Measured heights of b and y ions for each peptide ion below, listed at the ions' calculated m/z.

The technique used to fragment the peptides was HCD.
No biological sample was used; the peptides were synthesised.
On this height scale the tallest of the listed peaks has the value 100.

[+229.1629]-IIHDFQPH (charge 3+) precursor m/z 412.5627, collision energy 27
'156.077' '40' <y1>
'253.130' '68' <y2>
'264.632' '1' <y4++>
'297.202' '40' <b3++>
'343.254' '34' <b1>
'354.716' '76' <b4++>
'381.188' '2' <y3>
'390.675' '12' <y6++>
'428.250' '22' <b5++>
'447.217' '2' <y7++>
'456.338' '100' <b2>
'492.279' '46' <b6++>
'528.257' '10' <y4>
'540.806' '3' <b7++>
'593.397' '5' <b3>
'643.283' '24' <y5>
'708.424' '6' <b4>
'780.342' '2' <y6>
'855.493' '5' <b5>
'983.551' '2' <b6>

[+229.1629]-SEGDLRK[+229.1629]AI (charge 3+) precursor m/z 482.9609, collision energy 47
'132.102' '8' <y1>
'203.139' '4' <y2>
'317.202' '23' <b1>
'358.753' '93' <y4++>
'415.295' '61' <y5++>
'444.243' '4' <b6++>
'446.245' '28' <b2>
'501.319' '2' <y7++>
'503.266' '25' <b3>
'560.397' '30' <y3>
'565.840' '2' <y8++>
'618.293' '100' <b4>
'731.377' '5' <b5>
'887.478' '4' <b6>

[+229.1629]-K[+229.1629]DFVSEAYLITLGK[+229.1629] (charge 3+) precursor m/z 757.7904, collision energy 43
'294.218' '2' <b1++>
'351.731' '63' <b2++>
'376.276' '17' <y1>
'425.265' '22' <b3++>
'433.297' '61' <y2>
'474.800' '20' <b4++>
'518.316' '24' <b5++>
'546.381' '28' <y3>
'582.837' '100' <b6++>
'587.428' '4' <b1>
'618.355' '91' <b7++>
'647.429' '39' <y4>
'699.887' '23' <b8++>
'702.455' '8' <b2>
'756.429' '4' <b9++>
'760.513' '14' <y5>
'849.523' '3' <b3>
'873.597' '4' <y6>
'948.592' '3' <b4>
'1035.624' '2' <b5>
'1036.660' '2' <y7>
'1164.667' '5' <b6>
'1235.704' '5' <b7>
'1398.767' '2' <b8>

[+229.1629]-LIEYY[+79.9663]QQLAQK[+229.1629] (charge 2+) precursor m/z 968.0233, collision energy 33
'343.254' '100' <b1>
'376.276' '78' <y1>
'456.338' '77' <b2>
'504.334' '48' <y2>
'575.371' '60' <y3>
'585.381' '63' <b3>
'688.456' '26' <y4>
'748.444' '24' <b4>
'816.514' '16' <y5>
'944.573' '14' <y6>
'991.474' '12' <b5>
'1119.532' '11' <b6>
'1187.602' '9' <y7>
'1247.591' '17' <b7>
'1350.666' '12' <y8>
'1360.675' '13' <b8>
'1431.712' '10' <b9>
'1559.771' '7' <b10>
'1592.792' '10' <y10>

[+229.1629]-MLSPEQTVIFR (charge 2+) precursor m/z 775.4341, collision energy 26
'175.119' '44' <y1>
'322.187' '7' <y2>
'361.211' '85' <b1>
'435.271' '6' <y3>
'474.295' '81' <b2>
'495.274' '7' <y8++>
'534.340' '5' <y4>
'561.327' '89' <b3>
'635.388' '4' <y5>
'763.446' '39' <y6>
'787.422' '40' <b5>
'915.481' '13' <b6>
'989.541' '100' <y8>
'1016.528' '21' <b7>
'1076.573' '93' <y9>
'1115.597' '34' <b8>
'1189.658' '83' <y10>
'1228.681' '28' <b9>
'1375.749' '26' <b10>